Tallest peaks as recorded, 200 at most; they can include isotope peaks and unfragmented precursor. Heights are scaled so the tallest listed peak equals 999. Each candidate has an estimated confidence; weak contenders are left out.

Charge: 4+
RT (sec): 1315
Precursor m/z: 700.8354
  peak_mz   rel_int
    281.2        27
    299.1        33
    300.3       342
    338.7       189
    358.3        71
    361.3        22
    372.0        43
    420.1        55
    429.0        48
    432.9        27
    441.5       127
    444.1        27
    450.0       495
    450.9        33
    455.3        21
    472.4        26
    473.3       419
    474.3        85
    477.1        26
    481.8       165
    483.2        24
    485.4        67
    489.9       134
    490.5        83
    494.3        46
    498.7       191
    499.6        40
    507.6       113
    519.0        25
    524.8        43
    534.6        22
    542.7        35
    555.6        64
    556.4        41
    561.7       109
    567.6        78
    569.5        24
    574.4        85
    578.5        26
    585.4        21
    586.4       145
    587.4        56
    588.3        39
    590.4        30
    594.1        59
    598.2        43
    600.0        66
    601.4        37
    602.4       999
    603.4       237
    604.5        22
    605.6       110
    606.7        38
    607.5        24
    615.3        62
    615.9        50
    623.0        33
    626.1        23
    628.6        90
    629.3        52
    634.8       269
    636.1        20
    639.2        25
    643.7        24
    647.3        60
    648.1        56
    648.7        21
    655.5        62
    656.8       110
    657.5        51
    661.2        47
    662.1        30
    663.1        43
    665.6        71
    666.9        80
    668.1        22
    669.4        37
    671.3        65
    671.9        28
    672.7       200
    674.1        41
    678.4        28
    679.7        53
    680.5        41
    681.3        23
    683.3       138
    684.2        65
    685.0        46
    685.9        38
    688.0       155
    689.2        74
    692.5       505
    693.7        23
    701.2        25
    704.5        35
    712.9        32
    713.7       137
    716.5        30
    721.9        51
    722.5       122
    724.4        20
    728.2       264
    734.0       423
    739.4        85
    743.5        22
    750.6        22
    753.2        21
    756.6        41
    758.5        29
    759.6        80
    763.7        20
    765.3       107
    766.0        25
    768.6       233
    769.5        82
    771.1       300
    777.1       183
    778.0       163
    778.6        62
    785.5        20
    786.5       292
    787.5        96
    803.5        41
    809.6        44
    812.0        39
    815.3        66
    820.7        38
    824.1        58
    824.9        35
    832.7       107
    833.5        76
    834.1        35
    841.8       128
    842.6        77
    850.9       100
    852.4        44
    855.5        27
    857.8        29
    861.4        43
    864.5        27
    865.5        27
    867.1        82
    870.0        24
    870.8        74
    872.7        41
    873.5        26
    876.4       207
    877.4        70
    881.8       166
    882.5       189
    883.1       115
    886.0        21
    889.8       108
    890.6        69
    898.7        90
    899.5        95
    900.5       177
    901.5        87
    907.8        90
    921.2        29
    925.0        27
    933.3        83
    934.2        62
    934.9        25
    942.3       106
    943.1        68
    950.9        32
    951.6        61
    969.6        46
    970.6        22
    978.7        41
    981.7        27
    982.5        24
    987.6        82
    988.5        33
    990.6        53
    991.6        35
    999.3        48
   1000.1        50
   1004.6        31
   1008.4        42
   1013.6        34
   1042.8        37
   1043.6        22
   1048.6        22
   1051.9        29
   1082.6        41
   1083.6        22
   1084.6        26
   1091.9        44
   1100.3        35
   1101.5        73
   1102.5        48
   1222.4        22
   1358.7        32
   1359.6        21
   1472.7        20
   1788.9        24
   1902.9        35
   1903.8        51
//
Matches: {"[TMT6plex]-QDEPSNSNQEINSDDRRPQWR": "99%"}
Modifications: a TMT 6/10/11-plex tag on the N-terminus
Molecular formula: C111[13C]4H179N38[15N]O43
Monoisotopic mass: 2799.3123 Da
Precursor mass error: +0.1 ppm
Protein match: Zinc finger protein 106 (ZNF106, Q9H2Y7)
Protein's organism: Homo sapiens
Order taken from the database: P4-S5, Q9-E10, I11-D14, P18-Q19
Fragment matches: 358.3 b1, 361.3 y2, 450.0 y6^2+, 455.3 b2-18, 473.3 b2, 474.3 b2 isotope, 481.8 y11^3+, 507.6 y7^2+, 574.4 a3, 586.4 y4, 587.4 y4 isotope, 602.4 b3, 603.4 b3 isotope, 605.6 y14^3+, 634.8 y15^3+, 672.7 y16^3+, 721.9 y11^2+, 734.0 y18^3+, 739.4 b17^3+, 777.1 y19^3+, 786.5 b5 or y12^2+, 850.9 y13^2+, 876.4 b20^3+, 882.5 b6-18, 898.7 y6 or y14-18^2+, 900.5 b6, 901.5 b6 isotope, 907.8 y14^2+, 987.6 b7, 988.5 b7 isotope, 1013.6 y7, 1084.6 b8-17, 1358.7 b10, 1359.6 b10 isotope, 1902.9 b15, 1903.8 b15 isotope

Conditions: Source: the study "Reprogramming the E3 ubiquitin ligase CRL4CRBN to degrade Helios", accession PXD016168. Sample from Homo sapiens. Sample details: run type: fraction series; strain: Jurkat; material: cells; health: T-cell acute lymphoblastic leukemia cell line; time: 4 hours; tmt channels: vehicle (DMSO) x3, ALV1 1 µM, ALV2 1 µM; fraction: 23. Protein cleavage by trypsin. The spectra come from Orbitrap Fusion Lumos, and fragmentation was by CID. Expect fragment mass errors of up to 0.5 m/z.